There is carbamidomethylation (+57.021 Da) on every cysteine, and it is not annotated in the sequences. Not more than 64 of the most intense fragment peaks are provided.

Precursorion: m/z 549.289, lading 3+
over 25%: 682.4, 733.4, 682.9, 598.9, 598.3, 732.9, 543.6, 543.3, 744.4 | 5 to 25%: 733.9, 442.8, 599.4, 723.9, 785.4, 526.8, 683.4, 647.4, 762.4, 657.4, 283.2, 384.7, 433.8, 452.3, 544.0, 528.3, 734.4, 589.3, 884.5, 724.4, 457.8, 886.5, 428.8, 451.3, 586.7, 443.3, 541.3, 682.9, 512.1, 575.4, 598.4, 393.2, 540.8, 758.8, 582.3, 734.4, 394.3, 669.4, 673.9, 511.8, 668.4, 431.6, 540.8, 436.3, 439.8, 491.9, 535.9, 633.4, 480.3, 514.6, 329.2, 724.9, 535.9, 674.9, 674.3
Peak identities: 283.2 y2 | 451.3 y4 | 762.4 y7 | 543.3 b5 | 657.4 b6 | 329.2 b6 2+ | 785.4 b7 | 393.2 b7 2+ | 884.5 b8 | 442.8 b8 2+ | 540.8 b10 2+ | 598.3 b11 2+ | 682.4 b13 2+ | 732.9 b14 2+ | 433.8 b8-H2O 2+ | 589.3 b11-H2O 2+ | 723.9 b14-H2O 2+ | 543.6 prec-H2O 3+
Candidate: RIEGSNKVPVDPATY, probability 99%
Formula: C72H116N20O24 | Intensity explained: 43% | Bond coverage: 8 of 14 | Protein match: Gelsolin (GSN, P06396) | Residues: 451-465 | Measured neutral mass: 1644.845 Da

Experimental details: Biological source: Homo sapiens. Retina homogenised, reduced/alkylated, in-solution digestion with trypsin, chymotrypsin or LysC+AspN; Evosep One C18 (30 samples/day), timsTOF Pro 2, positive mode dda-PASEF. Sample conditions: material: neural retina; clinical group: healthy (no visual impairment). Digestion was done with chymotrypsin. Instrument of acquisition: timsTOF Pro 2. Fragments were measured at unit resolution, so match them within 0.5 m/z.